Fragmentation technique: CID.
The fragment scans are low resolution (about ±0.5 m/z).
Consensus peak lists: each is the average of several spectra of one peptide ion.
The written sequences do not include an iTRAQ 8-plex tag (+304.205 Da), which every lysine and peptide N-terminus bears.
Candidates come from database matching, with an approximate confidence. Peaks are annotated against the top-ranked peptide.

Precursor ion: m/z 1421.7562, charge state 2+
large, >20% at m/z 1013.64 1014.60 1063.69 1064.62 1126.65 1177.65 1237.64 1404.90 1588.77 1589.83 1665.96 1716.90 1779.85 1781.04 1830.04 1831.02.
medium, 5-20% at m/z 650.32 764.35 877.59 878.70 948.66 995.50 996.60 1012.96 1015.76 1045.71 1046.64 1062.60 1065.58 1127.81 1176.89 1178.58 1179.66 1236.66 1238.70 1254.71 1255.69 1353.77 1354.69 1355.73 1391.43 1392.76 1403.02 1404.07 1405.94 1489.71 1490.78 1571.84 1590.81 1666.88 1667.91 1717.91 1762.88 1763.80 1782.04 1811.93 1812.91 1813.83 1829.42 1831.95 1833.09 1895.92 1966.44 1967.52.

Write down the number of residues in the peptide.
20 residues.

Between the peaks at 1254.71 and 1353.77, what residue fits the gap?
With a residue mass of 99.07, valine (V) matches the gap of 99.06.

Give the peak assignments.
y6 = 1013.64, b7 = 1063.69, y13 = 1779.85, b14 M+1 = 1831.02, b14 = 1830.04, y13 M+1 = 1781.04, y6 M+1 = 1014.60, b7 M+1 = 1064.62, b12 = 1588.77, b8 = 1177.65, y8-17 = 1237.64, b12 M+1 = 1589.83, y7 = 1126.65, y12 = 1665.96, b13 = 1716.90, y12 M+1 = 1666.88, b13 M+1 = 1717.91, b8 M+1 = 1178.58, b5 = 877.59, y9 M+1 = 1354.69, y9 = 1353.77, b6 = 948.66, b11 = 1489.71, b14-17 = 1812.91, y8 = 1254.71, y7 M+1 = 1127.81, y13-17 = 1762.88, y8-17 M+1 = 1238.70, b4 = 764.35, b11 M+1 = 1490.78, b3 = 650.32, y6-17 = 996.60, y6-18 = 995.50, b7-18 = 1045.71, b5 M+1 = 878.70, y13-17 M+1 = 1763.80, y8-18 = 1236.66, b12-17 = 1571.84, b14-18 = 1811.93, y8 M+1 = 1255.69, b14-17 M+1 = 1813.83

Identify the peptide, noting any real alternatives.
TLMNIADNPTNVQLPGMYNK
Conf.: very strong, 99%